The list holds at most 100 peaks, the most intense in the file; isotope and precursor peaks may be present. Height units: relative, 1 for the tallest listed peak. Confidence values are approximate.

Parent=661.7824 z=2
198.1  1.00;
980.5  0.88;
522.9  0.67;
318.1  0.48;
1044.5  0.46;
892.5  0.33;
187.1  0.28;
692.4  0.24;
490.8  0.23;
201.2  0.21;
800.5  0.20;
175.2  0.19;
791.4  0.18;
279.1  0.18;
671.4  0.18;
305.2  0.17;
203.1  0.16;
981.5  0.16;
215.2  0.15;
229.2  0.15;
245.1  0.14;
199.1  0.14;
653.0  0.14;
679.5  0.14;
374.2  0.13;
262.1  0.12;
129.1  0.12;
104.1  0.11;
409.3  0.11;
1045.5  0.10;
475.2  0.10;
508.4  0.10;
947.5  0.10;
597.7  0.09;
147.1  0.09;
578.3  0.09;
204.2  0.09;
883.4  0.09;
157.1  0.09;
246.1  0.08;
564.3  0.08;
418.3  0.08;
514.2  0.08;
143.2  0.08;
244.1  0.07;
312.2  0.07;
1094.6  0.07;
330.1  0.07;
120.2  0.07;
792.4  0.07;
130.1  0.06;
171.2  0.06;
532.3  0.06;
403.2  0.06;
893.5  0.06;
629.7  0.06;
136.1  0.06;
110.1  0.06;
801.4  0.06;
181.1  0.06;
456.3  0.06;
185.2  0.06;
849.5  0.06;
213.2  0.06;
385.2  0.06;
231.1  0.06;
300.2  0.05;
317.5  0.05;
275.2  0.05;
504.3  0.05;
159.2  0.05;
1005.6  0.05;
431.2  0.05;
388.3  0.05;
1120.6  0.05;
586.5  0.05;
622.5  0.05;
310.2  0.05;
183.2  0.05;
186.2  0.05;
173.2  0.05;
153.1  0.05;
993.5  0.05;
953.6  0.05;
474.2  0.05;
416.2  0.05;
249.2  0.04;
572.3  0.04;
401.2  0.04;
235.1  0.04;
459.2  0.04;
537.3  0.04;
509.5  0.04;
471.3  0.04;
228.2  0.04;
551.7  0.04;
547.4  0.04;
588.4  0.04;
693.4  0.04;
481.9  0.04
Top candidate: M[Oxidation]MPM[Oxidation]EYVFSR 80%; or MM[Oxidation]PM[Oxidation]EYVFSR 15%
Marked peaks for the first candidate: 175.2 [y1], 262.1 [y2], 409.3 [y3], 508.4 [y4], 671.4 [y5], 800.5 [y6], 947.5 [y7], 474.2 [y7^2+], 1044.5 [y8], 522.9 [y8^2+], 279.1 [b2], 157.1 [y1-18], 244.1 [y2-18], 245.1 [y2-17], 653.0 [p-18^2+], 104.1 [M immonium], 136.1 [Y immonium], 509.5 [y4 13C], 801.4 [y6 13C], 1045.5 [y8 13C]

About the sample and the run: Species of origin: Salmonella phage SPN3US. Recorded for this sample: material: cells; medium: M9CA medium with glucose. Protease: trypsin. The mass spectrometer was Orbitrap Fusion Lumos. Expect fragment mass errors of up to 0.5 m/z.